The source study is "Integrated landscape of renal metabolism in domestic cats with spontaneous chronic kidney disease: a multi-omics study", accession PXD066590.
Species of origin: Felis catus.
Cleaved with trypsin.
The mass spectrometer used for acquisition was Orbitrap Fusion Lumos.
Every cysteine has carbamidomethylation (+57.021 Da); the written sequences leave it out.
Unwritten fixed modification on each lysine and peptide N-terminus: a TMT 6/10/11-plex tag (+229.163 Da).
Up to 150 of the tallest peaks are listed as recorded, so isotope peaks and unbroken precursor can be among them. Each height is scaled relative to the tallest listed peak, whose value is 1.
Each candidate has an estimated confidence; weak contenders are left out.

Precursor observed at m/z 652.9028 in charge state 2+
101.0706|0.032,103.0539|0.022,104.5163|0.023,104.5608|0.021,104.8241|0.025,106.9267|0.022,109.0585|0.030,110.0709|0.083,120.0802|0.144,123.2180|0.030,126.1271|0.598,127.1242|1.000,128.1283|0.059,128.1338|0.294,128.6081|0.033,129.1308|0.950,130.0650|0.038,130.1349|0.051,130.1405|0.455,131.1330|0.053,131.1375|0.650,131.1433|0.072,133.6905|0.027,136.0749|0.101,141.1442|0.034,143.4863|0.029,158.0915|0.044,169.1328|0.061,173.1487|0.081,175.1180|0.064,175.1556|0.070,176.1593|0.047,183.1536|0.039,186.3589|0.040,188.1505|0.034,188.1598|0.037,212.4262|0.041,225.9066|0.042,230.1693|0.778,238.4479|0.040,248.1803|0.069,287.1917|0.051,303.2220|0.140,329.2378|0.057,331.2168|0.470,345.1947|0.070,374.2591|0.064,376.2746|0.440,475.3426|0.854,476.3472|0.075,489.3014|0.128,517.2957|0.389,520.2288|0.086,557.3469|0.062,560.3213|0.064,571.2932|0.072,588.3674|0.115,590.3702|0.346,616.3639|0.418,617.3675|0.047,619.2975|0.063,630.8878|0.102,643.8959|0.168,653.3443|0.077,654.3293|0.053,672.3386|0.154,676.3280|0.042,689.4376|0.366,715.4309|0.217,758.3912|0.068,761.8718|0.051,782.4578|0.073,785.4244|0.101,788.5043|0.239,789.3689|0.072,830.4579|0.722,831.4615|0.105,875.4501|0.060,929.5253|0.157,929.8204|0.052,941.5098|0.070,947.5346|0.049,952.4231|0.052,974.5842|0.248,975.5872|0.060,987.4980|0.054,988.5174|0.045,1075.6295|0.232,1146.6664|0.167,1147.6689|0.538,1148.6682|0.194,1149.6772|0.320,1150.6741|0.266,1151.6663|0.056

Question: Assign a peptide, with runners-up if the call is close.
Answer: TWVVDVK
Estimated confidence: very strong, 99%

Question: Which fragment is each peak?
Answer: 127.12 -> tag reporter, 129.13 -> tag reporter, 475.34 -> y2, 230.17 -> tag ion, 830.46 -> b5, 131.14 -> tag reporter, 126.13 -> tag reporter, 331.22 -> b1, 130.14 -> tag reporter, 376.27 -> y1, 616.36 -> b3, 517.30 -> b2, 689.44 -> y4, 590.37 -> y3, 128.13 -> tag reporter, 974.58 -> y6, 788.50 -> y5, 715.43 -> b4, 643.90 -> prec-H2O++, 929.53 -> b6, 303.22 -> a1, 489.30 -> a2, 588.37 -> a3, 831.46 -> b5 isotope, 476.35 -> y2 isotope, 131.14 -> tag reporter, 975.59 -> y6 isotope, 128.13 -> tag reporter, 131.13 -> tag reporter, 130.13 -> tag reporter, 617.37 -> b3 isotope

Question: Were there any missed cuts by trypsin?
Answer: None.

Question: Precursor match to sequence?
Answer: By calculation the m/z is 652.9026, which means an error of +0.4 ppm.

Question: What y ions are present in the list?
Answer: y1, y2, y3, y4, y5 and y6.

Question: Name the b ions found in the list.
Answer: b1, b2, b3, b4, b5 and b6.